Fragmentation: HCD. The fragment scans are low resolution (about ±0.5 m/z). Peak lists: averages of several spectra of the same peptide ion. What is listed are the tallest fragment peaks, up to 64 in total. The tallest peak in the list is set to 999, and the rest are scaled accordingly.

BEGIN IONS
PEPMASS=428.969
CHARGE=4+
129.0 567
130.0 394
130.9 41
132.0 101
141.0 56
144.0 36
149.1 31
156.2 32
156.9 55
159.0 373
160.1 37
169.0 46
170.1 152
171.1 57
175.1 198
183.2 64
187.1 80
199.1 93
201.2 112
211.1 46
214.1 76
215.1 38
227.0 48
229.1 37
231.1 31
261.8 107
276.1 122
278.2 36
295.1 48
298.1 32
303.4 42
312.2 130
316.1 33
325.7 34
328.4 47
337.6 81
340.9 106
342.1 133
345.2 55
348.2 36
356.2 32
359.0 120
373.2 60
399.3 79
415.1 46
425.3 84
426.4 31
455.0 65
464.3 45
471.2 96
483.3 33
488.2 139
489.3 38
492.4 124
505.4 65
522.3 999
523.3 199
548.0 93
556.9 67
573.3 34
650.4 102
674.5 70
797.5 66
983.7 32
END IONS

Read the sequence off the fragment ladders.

The precursor's neutral mass is 1711.847 Da, given m/z 428.969 and charge 4+.

The y series goes from the C-terminus, and its starting value is water plus a proton (19.018):
y1 175.1: +156.1 = R
y2 312.2: +137.1 = H
y3 425.3: +113.1 = L/I
y4 522.3: +97.0 = P
y5 650.4: +128.1 = K/Q
y6 797.5: +147.1 = F
y ion 983.7: +186.2 = a gap that fits W, or A + D, or E + G, or S + V (order open)
Step from the final y ion to the whole peptide (MH+): 729.2 = a gap of unknown composition

b ions, from the N-terminus, starting at a proton (1.007):
b2 373.2: +372.2 = perhaps W + W
b3 488.2: +115.0 = D

Joining the ladders at b 488.2 and y 983.7: 242.0 = a gap that fits E + L/I, or K/Q + N (order open)

Reading, N- to C-terminus: {372.2}D{242.0}{186.2}F(K/Q)PLHR (unresolved stretches are given as masses). Mass does not tell L from I, so L stands for either.

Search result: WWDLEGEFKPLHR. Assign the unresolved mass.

The gap of 372.2 is WW, calculated 372.159.
The gap of 242.0 is LE, calculated 242.127.
The gap of 186.2 is GE, calculated 186.064.
Its calculated mass is 1711.847 Da, and the precursor gives 1711.847.

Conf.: very high, 99%
Interpreted peaks:
159.0: immonium W
175.1: y1
261.8: y4++
295.1: y2-NH3
312.2: y2
325.7: y5++
345.2: a2
373.2: b2
399.3: y6++
425.3: y3
426.4: y3 M+1
471.2: b3-NH3
488.2: b3
489.3: b3 M+1
492.4: y8++
522.3: y4
523.3: y4 M+1
548.0: y9-H2O++
556.9: y9++
573.3: a4
650.4: y5
797.5: y6
983.7: y8